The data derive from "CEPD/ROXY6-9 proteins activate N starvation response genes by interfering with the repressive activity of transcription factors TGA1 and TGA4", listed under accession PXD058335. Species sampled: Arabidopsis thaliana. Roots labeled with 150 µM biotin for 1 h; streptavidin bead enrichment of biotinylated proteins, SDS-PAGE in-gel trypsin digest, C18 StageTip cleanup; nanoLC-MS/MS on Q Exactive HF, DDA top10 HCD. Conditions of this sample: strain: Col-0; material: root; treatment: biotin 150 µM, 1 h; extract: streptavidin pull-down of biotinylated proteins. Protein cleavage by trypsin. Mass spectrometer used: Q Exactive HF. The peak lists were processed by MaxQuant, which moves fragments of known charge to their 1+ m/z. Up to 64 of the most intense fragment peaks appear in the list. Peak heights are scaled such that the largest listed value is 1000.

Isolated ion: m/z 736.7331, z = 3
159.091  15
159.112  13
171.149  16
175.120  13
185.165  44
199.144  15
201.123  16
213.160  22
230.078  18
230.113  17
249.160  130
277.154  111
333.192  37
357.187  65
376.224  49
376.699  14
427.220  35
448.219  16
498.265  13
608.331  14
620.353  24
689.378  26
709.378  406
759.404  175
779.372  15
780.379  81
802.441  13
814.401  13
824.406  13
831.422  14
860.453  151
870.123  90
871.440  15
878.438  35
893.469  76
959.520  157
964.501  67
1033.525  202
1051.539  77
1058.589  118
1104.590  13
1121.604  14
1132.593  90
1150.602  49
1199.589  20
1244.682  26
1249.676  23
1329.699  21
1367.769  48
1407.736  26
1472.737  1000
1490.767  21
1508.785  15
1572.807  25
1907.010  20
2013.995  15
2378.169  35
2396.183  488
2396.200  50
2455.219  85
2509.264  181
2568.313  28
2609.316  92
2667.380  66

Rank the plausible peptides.
1. LVHGNVC(+57.02)LASVVVTPTLDWK (confidence 0.99)

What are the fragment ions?
immonium W 159.09 | a2 185.17 | b2 213.16 | y2 333.19 | internal-PTLD 427.22 | y3 448.22 | b6 620.35 | y6 759.40 | b7 780.38 | y7 860.45 | b8 893.47 | y8 959.52 | b9 964.50 | b10-H2O 1033.53 | b10 1051.54 | y9 1058.59 | p^2 1104.59 | b11-H2O 1132.59 | b11 1150.60 | y11 1244.68 | b12 1249.68

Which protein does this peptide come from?
Kinase family with ARM repeat domain-containing protein (CTEXP, F4II29), residues 150 to 169; number of other genes with the same peptide: 2.

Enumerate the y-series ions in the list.
y2, y3, y6, y7, y8, y9 and y11.